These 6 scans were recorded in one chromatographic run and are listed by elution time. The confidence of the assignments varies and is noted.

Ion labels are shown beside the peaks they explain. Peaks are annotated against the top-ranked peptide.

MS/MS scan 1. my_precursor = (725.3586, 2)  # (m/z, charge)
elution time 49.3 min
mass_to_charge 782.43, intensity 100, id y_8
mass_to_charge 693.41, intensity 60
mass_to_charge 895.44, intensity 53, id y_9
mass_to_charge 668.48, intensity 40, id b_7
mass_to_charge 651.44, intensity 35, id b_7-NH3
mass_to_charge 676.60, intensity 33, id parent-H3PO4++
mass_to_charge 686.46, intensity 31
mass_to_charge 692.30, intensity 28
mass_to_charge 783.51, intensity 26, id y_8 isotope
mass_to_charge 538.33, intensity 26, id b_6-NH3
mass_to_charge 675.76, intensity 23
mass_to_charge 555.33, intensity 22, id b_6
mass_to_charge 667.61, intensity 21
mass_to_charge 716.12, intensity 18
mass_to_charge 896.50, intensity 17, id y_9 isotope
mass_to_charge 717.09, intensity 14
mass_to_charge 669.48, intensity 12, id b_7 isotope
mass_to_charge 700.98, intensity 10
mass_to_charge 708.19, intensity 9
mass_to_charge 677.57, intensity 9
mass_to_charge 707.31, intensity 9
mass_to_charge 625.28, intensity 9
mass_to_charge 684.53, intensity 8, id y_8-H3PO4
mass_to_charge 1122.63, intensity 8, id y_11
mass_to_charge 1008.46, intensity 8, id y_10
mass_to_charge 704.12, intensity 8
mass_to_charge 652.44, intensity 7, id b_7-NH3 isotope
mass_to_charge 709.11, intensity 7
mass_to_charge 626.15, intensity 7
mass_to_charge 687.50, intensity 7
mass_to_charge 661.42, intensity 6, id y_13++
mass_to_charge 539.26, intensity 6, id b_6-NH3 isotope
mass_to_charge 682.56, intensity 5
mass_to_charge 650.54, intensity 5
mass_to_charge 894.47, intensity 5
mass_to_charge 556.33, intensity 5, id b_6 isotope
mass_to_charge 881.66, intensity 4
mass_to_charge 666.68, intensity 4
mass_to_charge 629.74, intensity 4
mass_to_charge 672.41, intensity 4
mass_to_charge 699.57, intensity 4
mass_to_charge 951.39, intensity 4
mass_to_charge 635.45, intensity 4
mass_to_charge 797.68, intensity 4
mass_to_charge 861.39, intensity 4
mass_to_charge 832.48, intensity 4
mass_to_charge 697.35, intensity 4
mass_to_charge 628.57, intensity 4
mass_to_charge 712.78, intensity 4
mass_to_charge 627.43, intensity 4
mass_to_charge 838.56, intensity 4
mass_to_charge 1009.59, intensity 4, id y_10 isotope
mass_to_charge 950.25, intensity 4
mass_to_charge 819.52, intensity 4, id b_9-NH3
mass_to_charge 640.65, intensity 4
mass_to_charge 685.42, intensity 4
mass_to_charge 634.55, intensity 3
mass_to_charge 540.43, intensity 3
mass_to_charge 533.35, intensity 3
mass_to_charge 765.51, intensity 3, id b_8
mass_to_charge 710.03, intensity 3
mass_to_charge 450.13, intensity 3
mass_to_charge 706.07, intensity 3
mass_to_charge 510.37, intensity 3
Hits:
#1 GAAQNIIPAS(+79.97)TGAAK, 0.70
#2 GAAQNIIPAST(+79.97)GAAK, 0.30

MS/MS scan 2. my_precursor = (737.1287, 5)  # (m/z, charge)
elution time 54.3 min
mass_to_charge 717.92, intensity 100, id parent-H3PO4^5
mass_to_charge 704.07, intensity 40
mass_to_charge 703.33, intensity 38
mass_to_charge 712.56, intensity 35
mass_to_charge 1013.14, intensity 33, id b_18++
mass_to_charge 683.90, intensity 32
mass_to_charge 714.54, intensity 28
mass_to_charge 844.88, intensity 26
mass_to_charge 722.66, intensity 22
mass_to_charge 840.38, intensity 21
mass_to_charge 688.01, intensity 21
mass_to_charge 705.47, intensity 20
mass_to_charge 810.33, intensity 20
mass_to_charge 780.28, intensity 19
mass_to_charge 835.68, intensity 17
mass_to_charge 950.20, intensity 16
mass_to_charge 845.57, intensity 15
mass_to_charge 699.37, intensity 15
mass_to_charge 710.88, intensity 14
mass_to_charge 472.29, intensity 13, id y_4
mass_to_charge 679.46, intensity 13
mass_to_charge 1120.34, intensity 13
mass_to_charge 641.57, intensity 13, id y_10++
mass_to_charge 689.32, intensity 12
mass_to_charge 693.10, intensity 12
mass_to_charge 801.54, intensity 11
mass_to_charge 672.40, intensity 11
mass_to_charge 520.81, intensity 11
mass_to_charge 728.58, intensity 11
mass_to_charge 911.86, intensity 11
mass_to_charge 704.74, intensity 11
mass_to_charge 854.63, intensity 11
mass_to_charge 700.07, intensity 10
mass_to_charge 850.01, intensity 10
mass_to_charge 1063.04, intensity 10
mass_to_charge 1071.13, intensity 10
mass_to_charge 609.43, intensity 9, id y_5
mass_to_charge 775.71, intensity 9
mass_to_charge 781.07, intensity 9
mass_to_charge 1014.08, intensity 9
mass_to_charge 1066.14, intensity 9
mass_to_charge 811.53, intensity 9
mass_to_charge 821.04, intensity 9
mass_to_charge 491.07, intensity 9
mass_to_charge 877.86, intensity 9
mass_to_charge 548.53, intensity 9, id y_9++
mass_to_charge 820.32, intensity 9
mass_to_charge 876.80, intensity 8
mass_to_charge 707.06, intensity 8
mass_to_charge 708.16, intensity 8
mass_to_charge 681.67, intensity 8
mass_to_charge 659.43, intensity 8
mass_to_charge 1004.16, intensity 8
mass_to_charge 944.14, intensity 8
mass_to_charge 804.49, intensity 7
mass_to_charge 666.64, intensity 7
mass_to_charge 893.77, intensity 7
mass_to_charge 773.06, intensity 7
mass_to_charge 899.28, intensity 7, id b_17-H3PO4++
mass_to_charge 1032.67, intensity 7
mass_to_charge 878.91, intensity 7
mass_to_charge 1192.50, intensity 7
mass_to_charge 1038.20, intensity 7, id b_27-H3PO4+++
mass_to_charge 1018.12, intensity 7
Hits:
#1 IGHHSTSDDS(+79.97)SAYRSVDEVNYWDKQDHPISR, 0.25
#2 IGHHSTSDDSS(+79.97)AYRSVDEVNYWDKQDHPISR, 0.20
#3 IGHHSTSDDSSAYRS(+79.97)VDEVNYWDKQDHPISR, 0.20
#4 IGHHS(+79.97)TSDDSSAYRSVDEVNYWDKQDHPISR, 0.10
#5 other, 0.25

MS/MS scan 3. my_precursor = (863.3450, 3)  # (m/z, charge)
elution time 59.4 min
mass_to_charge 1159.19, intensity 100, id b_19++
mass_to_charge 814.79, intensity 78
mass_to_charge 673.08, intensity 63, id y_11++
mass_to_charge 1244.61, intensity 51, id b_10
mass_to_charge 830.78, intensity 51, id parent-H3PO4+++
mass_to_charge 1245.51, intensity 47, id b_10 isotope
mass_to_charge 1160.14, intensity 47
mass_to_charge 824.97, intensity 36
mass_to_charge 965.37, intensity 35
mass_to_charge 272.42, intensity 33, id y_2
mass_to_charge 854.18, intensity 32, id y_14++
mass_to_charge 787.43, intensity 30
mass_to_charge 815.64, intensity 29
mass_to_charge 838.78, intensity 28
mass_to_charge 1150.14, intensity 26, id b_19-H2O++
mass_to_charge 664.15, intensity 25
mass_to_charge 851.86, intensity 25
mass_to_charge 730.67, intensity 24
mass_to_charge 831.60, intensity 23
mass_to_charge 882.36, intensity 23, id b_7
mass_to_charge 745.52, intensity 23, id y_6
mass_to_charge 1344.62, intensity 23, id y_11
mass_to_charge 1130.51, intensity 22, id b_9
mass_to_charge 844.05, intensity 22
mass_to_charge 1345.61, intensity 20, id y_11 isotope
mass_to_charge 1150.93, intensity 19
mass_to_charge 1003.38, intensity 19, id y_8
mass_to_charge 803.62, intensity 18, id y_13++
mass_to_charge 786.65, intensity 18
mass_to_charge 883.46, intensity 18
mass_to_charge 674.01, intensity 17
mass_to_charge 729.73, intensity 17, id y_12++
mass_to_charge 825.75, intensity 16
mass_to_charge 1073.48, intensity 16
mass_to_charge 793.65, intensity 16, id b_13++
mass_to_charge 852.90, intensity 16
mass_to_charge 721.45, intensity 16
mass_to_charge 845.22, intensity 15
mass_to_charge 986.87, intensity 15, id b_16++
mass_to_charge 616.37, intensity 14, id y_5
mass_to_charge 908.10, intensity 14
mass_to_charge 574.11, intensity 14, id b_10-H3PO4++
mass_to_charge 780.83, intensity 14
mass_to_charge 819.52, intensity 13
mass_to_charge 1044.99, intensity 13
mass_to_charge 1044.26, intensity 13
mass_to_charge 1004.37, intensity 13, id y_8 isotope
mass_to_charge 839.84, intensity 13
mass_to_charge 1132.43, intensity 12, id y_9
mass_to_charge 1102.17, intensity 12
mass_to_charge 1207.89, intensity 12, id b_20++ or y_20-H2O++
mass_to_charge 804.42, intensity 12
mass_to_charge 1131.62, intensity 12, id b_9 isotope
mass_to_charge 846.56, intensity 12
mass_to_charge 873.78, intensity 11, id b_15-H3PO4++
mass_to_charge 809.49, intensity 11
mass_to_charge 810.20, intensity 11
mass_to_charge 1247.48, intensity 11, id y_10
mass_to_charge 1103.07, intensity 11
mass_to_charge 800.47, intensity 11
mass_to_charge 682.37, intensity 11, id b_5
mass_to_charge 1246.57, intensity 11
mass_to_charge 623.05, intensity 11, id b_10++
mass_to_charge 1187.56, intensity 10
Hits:
#1 RVS(+79.97)VC(+57.02)AETFNPDEEEEDNDPR, 0.99
Mods: phosphorylation on S3 and carbamidomethylation on C5
Theoretical neutral mass: 2587.0170 Da
Backbone bonds with an ion: 11 of 20
Source protein: cAMP-dependent protein kinase type II-alpha regulatory subunit (Prkar2a, P12367)
Residues whose order the peaks leave open: R1-C5, A6-E7, D17-D19, P20-R21

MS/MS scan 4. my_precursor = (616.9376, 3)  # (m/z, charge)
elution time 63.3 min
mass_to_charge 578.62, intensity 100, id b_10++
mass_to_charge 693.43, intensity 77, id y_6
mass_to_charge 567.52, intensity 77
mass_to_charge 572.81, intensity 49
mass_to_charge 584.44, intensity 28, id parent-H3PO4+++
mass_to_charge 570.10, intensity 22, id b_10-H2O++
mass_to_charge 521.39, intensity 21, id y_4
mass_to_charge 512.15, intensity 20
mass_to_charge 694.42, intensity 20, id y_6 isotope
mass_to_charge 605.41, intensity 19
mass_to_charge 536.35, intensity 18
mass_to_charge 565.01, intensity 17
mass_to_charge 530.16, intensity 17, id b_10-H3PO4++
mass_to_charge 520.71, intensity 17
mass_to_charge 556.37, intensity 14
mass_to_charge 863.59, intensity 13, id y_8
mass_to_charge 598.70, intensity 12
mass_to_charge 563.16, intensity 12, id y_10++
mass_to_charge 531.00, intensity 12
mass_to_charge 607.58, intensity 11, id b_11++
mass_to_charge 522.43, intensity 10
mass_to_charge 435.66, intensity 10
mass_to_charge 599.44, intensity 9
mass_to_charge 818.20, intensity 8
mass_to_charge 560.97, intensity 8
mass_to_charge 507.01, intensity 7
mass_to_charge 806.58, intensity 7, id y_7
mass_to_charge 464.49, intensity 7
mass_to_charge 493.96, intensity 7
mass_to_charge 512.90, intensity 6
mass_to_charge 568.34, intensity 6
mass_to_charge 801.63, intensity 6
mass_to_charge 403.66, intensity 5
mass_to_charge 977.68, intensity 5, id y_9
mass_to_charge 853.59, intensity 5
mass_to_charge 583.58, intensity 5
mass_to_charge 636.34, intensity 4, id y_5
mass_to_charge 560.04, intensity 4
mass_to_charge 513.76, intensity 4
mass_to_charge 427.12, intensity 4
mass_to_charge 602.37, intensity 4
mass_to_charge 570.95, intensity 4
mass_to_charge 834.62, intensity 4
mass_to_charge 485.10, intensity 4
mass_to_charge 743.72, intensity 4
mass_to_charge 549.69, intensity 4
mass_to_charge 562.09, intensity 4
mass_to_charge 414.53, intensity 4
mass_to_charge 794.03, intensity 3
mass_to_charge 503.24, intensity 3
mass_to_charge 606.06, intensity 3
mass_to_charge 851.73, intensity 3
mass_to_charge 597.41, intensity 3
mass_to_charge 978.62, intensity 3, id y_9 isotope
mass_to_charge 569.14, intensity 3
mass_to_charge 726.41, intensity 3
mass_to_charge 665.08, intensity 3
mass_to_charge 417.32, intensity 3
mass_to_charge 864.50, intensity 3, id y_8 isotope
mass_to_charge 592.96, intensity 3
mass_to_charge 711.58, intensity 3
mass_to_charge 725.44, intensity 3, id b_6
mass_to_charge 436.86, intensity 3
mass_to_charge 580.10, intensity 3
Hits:
#1 GS(+79.97)SQREFNGLGDC(+57.02)LTK, 0.55
#2 GSS(+79.97)QREFNGLGDC(+57.02)LTK, 0.45
Source protein: ADP/ATP translocase 1 (Slc25a4, P48962)

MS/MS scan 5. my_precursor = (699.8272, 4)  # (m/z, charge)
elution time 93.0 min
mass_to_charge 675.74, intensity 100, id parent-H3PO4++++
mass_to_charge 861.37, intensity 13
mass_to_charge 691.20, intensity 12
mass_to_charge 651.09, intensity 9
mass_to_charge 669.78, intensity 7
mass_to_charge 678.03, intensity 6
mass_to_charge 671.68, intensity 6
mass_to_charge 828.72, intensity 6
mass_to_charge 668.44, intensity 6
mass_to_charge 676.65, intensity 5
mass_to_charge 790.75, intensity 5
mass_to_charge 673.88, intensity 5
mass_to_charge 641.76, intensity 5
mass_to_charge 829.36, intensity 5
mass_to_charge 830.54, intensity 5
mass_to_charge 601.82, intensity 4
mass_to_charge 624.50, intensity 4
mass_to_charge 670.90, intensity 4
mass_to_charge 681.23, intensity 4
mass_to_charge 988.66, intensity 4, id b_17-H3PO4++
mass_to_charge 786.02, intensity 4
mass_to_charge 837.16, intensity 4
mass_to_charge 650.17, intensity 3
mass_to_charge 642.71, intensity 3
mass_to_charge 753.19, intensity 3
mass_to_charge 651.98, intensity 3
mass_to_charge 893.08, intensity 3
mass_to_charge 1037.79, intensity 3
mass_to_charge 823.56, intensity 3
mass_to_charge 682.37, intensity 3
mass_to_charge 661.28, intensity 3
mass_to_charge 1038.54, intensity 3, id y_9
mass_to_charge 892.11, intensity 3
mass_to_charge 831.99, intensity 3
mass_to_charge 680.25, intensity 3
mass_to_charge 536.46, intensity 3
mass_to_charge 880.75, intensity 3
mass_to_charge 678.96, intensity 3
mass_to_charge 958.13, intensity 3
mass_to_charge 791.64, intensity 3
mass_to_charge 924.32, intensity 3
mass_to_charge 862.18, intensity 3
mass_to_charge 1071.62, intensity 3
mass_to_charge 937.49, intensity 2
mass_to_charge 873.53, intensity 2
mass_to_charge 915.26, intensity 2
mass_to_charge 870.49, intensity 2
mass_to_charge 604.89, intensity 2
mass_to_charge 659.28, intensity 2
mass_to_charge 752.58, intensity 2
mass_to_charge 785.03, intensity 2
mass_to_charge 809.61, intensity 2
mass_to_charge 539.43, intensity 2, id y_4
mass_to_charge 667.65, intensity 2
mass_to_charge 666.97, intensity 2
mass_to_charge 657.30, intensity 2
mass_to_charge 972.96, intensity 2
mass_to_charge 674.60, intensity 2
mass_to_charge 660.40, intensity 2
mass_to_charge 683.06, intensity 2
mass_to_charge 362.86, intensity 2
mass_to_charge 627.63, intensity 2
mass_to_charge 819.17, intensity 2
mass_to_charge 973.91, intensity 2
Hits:
#1 S(+79.97)KLDWESFKEEEGIGEELAIHNR, 0.40
#2 SKLDWES(+79.97)FKEEEGIGEELAIHNR, 0.30
#3 other, 0.30

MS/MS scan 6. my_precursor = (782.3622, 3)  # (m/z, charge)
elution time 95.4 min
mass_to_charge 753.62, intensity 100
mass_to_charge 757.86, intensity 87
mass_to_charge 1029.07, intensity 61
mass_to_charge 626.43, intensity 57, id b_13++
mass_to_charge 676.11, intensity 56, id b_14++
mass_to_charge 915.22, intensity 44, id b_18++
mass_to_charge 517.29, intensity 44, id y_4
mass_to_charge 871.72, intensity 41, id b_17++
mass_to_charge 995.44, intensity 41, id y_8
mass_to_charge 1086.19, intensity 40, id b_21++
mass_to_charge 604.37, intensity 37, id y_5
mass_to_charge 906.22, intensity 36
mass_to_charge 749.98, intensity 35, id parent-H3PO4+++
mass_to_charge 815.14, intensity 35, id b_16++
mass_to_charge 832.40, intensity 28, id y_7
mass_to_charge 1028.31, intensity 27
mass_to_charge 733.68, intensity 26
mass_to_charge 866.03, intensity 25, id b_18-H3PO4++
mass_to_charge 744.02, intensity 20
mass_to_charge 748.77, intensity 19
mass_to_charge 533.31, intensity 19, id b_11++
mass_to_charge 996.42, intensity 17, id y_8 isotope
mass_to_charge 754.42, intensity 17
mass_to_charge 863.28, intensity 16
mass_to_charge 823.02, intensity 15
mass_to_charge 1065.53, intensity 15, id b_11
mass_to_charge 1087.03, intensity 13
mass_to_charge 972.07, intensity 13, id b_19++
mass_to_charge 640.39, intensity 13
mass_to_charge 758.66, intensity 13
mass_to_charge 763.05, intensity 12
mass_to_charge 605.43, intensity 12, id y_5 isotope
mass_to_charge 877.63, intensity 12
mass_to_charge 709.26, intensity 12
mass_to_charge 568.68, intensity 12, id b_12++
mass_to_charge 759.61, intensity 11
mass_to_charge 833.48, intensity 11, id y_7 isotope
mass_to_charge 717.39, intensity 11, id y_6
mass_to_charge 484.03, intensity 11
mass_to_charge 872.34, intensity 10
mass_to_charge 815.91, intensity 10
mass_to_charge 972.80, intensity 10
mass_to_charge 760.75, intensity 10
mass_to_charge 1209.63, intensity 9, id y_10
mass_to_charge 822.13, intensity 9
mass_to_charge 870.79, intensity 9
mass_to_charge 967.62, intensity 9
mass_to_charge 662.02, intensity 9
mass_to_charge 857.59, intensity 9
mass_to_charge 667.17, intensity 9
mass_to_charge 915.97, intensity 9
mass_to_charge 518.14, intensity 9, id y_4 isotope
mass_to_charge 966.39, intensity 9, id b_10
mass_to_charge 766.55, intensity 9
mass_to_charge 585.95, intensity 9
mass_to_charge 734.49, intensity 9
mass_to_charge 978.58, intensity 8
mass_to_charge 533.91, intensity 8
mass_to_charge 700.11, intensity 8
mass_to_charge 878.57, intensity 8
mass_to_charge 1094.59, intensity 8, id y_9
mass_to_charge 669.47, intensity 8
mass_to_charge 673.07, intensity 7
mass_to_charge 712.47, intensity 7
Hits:
#1 RGTGGVDT(+79.97)AAVADVYDISNIDR, 0.60
#2 RGT(+79.97)GGVDTAAVADVYDISNIDR, 0.40
Source protein: Creatine kinase S-type, mitochondrial (Ckmt2, Q6P8J7)

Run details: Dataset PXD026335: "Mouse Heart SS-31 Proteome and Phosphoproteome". Biological source: Mus musculus. Experimental condition: material: heart; extract: phosphopeptide enrichment (Fe-IMAC); method: LTQ Orbitrap Velos, CID ion trap MS/MS. Digested with trypsin. Fragmented by CID. Fragments were measured at unit resolution, so match them within 0.5 m/z.